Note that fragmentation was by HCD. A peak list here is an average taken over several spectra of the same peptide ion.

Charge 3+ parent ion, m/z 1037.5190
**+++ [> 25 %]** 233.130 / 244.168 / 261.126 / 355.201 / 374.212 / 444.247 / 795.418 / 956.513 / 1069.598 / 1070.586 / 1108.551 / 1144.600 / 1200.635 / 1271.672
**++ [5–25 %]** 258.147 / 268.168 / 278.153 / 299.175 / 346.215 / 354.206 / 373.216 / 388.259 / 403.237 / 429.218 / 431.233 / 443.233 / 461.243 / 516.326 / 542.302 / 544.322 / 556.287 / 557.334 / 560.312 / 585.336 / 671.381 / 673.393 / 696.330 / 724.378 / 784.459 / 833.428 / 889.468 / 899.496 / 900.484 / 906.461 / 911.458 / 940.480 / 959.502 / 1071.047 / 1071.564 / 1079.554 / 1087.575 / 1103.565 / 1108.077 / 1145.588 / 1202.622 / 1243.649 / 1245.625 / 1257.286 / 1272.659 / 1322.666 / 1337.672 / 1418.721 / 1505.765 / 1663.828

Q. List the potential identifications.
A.
1. PYISVLTDPTM(+15.99)GGVSASFAMLGDLNIAEPK (confidence 98%)

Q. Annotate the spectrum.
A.
y2: 244.168
y3: 373.216
y4: 444.247
y5: 557.334
y6: 671.381
y7: 784.459
y8: 899.496
y9: 956.513
y10: 1069.598
y11: 1200.635
y12: 1271.672
y13: 1418.721
y14: 1505.765
y16: 1663.828
b2: 261.126
b3: 374.212
b4: 461.243
b5: 560.312
b6: 673.393
b8: 889.468
b10: 1087.575
y3-H2O: 355.201
b4-H2O: 443.233
b5-H2O: 542.302
a2: 233.130
a3: 346.215
int VSA: 258.147
int NIA: 299.175
y10+i: 1070.586
y12+i: 1272.659

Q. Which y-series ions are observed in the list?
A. y2, y3, y4, y5, y6, y7, y8, y9, y10, y11, y12, y13, y14 and y16.

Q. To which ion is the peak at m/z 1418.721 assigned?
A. The peak at m/z 1418.721 is assigned to y13, which represents the last 13 residues (FAMLGDLNIAEPK), charge 1+.

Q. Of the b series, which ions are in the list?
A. b2, b3, b4, b5, b6, b8 and b10.

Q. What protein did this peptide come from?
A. Acetyl-coenzyme A carboxylase carboxyl transferase subunit beta (accD, P0A9Q5), residues 193 to 222.